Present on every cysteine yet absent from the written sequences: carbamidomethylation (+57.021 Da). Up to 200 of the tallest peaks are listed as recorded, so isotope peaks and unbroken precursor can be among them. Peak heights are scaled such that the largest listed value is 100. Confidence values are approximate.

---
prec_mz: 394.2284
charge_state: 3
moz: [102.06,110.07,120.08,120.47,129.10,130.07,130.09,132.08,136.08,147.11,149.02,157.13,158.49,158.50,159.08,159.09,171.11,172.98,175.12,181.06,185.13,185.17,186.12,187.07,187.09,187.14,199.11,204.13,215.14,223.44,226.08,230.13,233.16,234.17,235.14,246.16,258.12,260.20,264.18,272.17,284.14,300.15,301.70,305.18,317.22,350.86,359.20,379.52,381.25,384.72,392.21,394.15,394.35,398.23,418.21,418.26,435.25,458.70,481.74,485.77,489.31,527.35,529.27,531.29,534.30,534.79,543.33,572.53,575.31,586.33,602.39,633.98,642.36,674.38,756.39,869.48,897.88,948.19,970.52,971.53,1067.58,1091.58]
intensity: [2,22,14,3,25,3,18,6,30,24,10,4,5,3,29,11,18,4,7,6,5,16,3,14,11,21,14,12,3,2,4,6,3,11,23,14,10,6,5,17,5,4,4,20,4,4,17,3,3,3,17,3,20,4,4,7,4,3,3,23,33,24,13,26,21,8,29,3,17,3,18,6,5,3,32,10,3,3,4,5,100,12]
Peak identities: 147.11 (y1), 204.13 (y2), 305.18 (y3), 392.21 (y4), 529.27 (y5), 642.36 (y6), 756.39 (y7), 869.48 (y8), 435.25 (y8++), 970.52 (y9), 485.77 (y9++), 1067.58 (y10), 534.30 (y10++), 129.10 (y1-H2O), 130.09 (y1-NH3), 186.12 (y2-H2O), 110.07 (H immonium)
Sequence: IPTINIHSTGK (prob. 99%)
PTMs: none
Monoisotopic mass: 1179.6612 Da
Intensity explained: 36%
Cleavages seen: 10 of 10
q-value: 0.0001
Protein match: PTS system glucitol/sorbitol-specific EIIB component (srlE, P56580)
Position in protein: 85-95
Taxon: Escherichia coli
Observed mass: 1179.663 Da
Order not fixed by the main ion series: none

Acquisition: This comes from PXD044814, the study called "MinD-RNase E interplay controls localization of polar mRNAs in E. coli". The sample was prepared from Escherichia coli. Minicells purified and lysed; anti-GFP pull-down of MS2-GFP-bound mRNA-protein complexes; on-bead trypsin digestion, C18 stage tips; nano-UPLC (Easy-nLC1000) 240-min gradient on Q Exactive Plus, HCD; MaxQuant/Perseus analysis. Experimental condition: strain: chi1488 (minicell-producing); material: minicells (cell poles); extract: anti-GFP pull-down of MS2-GFP-bound RNA, on-bead tryptic digest. Digestion protease: trypsin. Acquired on Q Exactive Plus. Fragments with a clear isotope pattern were recalculated as singly charged ions.